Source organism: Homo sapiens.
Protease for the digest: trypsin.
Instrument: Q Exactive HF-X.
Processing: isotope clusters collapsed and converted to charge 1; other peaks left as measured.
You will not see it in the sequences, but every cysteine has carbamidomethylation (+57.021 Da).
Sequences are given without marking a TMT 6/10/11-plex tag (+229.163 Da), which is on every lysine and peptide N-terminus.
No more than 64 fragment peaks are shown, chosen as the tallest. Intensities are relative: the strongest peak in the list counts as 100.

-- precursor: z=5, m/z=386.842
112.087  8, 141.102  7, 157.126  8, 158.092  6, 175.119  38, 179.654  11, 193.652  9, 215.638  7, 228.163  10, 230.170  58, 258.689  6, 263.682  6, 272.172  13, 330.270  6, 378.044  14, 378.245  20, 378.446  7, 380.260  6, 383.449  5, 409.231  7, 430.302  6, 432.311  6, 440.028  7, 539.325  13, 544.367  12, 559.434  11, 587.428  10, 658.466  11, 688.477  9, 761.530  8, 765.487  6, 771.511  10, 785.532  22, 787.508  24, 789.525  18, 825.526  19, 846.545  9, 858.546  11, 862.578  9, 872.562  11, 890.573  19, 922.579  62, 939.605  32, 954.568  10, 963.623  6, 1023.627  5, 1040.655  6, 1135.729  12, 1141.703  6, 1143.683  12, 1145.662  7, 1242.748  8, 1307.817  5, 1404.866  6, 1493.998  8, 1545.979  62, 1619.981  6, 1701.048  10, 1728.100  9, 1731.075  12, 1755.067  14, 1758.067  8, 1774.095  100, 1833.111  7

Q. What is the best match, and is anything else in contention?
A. KAEATGEKRPR
Reliability: confident

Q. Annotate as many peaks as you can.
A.
* 230.170 = whole tag
* 175.119 = y1
* 787.508 = b3
* 785.532 = y4
* 272.172 = y2
* 1143.683 = y8
* 658.466 = b2
* 559.434 = a1
* 858.546 = b4
* 587.428 = b1
* 954.568 = y6-17
* 112.087 = immonium R-17
* 1145.662 = b7
* 158.092 = y1-17

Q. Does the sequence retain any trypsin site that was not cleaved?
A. 2, on the C-terminal side of K1 and K8.